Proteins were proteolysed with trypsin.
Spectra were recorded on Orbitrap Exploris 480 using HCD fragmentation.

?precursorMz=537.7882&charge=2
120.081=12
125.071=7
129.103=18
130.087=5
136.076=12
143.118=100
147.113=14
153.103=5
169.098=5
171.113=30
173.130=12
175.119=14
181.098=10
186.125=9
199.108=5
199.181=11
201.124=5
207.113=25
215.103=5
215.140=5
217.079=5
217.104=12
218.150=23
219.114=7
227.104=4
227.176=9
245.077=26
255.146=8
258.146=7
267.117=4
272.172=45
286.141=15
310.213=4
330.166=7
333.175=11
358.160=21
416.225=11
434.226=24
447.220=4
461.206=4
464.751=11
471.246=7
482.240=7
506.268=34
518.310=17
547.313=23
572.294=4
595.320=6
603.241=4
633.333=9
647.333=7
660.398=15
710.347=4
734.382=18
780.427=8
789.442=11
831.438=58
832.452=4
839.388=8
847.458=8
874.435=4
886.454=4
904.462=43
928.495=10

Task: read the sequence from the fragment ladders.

Precursor record: m/z 537.7882 | charge 2+ | neutral mass 1073.562 Da.

y-ion ladder, read starting at the C-terminus, from H2O plus a proton (19.018):
y1 147.113: +128.095 = K
y2 218.150: +71.037 = A
y3 333.175: +115.025 = D
y4 434.226: +101.051 = T
y5 547.313: +113.087 = L/I
y6 660.398: +113.085 = L/I
y7 789.442: +129.044 = E
y8 904.462: +115.020 = D
Last y ion to whole peptide (MH+): 170.11 = perhaps A + V, or G + L/I (order unknown)

From the N-terminus, the b series, with one proton (1.007) as its origin:
b2 171.113: +170.106 = perhaps A + V, or G + L/I (order unknown)
b3 286.141: +115.028 = D

Combined: [170.106]DELLTDAK. These steps give only the mass of each gap. Any L could be I.

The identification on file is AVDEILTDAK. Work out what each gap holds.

170.106: AV, 170.106 by calculation
Calculated mass 1073.560 Da; observed 1073.562 Da.

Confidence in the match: 99%
Interpreted peaks:
129.103	y1-H2O
130.087	y1-NH3
143.118	a2
147.113	y1
153.103	b2-H2O
171.113	b2
201.124	y2-NH3
218.150	y2
258.146	a3
286.141	b3
330.166	int LTD
333.175	y3
358.160	int DEI
434.226	y4
471.246	int DEIL
547.313	y5
660.398	y6
789.442	y7
886.454	y8-H2O
904.462	y8
Likely also present: SFEDIGSYR, charge 2, m/z 537.25; its peaks: y1 175.119, y4 482.240, y5 595.320, y6 710.347, y7 839.388